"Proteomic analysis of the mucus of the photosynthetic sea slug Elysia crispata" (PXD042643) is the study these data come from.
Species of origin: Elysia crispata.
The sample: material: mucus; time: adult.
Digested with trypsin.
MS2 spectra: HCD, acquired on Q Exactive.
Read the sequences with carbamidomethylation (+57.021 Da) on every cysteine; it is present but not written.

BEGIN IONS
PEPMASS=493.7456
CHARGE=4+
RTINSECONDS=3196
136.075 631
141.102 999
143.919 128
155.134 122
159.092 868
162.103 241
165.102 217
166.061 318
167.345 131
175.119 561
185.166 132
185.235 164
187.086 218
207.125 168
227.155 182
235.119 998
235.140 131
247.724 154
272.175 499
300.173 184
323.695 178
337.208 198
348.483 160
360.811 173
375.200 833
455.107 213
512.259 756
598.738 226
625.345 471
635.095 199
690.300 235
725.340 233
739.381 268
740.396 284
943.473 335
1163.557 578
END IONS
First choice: IWPHFQGYGFNLHAER
Confidence in the match: near certain
PTMs: none | Elemental formula: C94H126N26O22 | Theoretical neutral mass: 1970.9540 Da | Intensity explained: 58% | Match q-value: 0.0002 | Protein: PDZ domain-containing protein (RRG08_044648, A0AAE1B727) | Species: Elysia crispata
Identified fragments: y1 = 175.119; y3 = 375.200; y4 = 512.259; y5 = 625.345; y6 = 739.381; y8 = 943.473; y10 = 1163.557; b2 = 300.173; a2 = 272.175; internal PH-CO = 207.125; internal PH = 235.119; Imm-Y = 136.075; Imm-W = 159.092